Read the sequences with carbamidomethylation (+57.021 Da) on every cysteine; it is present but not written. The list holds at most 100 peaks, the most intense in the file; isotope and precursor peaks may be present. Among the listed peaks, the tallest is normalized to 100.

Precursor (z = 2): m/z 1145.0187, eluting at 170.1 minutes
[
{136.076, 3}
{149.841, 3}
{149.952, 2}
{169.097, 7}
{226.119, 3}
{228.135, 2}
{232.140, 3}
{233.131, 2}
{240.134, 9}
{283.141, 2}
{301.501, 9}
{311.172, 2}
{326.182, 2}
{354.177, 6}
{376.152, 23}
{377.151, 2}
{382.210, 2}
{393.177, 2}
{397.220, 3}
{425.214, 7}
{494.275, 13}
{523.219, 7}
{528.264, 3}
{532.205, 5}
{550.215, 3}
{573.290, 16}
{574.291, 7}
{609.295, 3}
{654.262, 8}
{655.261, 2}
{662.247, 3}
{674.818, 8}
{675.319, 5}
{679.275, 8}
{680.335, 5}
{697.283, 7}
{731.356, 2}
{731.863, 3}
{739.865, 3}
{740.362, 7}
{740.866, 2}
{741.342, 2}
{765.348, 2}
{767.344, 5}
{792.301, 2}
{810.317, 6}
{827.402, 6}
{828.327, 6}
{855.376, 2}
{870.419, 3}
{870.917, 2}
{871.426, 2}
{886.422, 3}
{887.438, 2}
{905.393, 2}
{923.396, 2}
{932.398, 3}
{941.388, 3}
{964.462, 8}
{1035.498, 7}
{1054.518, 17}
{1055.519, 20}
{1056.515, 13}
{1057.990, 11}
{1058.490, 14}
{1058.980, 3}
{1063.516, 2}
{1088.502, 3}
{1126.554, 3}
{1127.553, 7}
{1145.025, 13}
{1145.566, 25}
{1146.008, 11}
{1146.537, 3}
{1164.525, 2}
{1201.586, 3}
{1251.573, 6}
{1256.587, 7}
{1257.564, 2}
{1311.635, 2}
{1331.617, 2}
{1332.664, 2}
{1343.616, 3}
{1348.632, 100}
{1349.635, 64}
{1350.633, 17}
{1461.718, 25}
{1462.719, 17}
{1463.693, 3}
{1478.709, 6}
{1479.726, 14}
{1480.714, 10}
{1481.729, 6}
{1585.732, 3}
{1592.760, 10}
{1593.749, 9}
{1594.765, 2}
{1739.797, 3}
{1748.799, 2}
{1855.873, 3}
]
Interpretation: SSPYDFMLPSEAHFADYVGR (99%)
Modifications: none | Molecular formula: C104H145N25O32S | Calculated mass: 2288.0208 Da | Explained intensity: 59% | Source protein: Thiosulfate sulfurtransferase (TST, P25324) | Residues: 67-86 | Precursor neutral mass: 2288.023 Da
Ions assigned:
1348.632	y12
1349.635	y12 isotope
1461.718	y13
376.152	int. PYD
1350.633	y12 2nd isotope
1462.719	y13 isotope
1058.490	y18++ isotope
1145.025	p++
494.275	y4
1057.990	y18++
1592.760	y14
964.462	y8
679.275	b6-H2O
674.818	y12++
654.262	int. PYDFM
523.219	int. PYDF
1035.498	y9
697.283	b6
828.327	b7
827.402	y7
810.317	b7-H2O
1251.573	y11
675.319	y12++ isotope
532.205	b5-H2O
680.335	y6
767.344	int. PYDFML
609.295	y5
232.140	y2
870.419	y15++
731.863	y13++ isotope
136.076	imm. Y
550.215	b5
1739.797	y15
655.261	int. PYDFM isotope
870.917	y15++ isotope
731.356	y13++
1331.617	y12-NH3
377.151	int. PYD isotope
871.426	y15++ 2nd isotope
923.396	b8-H2O
1164.525	y10

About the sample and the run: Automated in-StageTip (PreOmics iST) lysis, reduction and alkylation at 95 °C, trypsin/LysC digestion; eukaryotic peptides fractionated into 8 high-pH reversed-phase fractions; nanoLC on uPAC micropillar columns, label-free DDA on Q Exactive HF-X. Recorded for this sample: organism: Gallus gallus; fraction: high-pH fraction 7. Digestion was done with trypsin. Fragmentation technique: HCD.